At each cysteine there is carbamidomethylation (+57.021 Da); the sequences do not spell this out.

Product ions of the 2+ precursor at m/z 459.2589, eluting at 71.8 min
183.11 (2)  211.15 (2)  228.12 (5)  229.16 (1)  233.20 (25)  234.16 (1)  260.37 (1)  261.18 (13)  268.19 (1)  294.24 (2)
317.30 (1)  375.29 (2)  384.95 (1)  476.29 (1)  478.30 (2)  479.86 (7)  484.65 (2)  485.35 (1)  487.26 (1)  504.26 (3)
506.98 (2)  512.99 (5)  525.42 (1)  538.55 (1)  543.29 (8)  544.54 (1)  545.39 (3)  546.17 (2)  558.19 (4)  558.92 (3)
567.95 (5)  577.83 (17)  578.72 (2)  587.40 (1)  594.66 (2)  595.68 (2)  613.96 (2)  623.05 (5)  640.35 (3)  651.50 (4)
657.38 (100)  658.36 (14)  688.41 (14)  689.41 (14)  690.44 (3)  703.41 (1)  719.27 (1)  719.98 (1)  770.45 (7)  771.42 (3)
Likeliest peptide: FLNEPGLK
Probability: 99%
Monoisotopic mass: 916.5018 Da
Precursor mass error: +1.6 ppm
Matched intensity: 57%
Cleavages seen: 6 of 7
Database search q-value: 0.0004
Source protein: Methyl-accepting chemotaxis protein (trg, Q6MJZ4)
Protein positions: 137-144
Stretches of unproven order: P5-G6
Identified fragments: 543.29 -> y5; 657.38 -> y6; 770.45 -> y7; 261.18 -> b2; 375.29 -> b3; 504.26 -> b4; 658.36 -> b6; 771.42 -> b7; 233.20 -> a2

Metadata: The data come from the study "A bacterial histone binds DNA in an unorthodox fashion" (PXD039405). Recorded for this sample: organism: Bdellovibrio bacteriovorus; material: cells; extract: sucrose gradient top fraction (soluble cytosolic proteins); method: LTQ Orbitrap Velos, CID, 120 min stepped gradient. Digestion enzyme: trypsin. Fragmentation used: CID. MS2 resolution: low (0.5 m/z tolerance).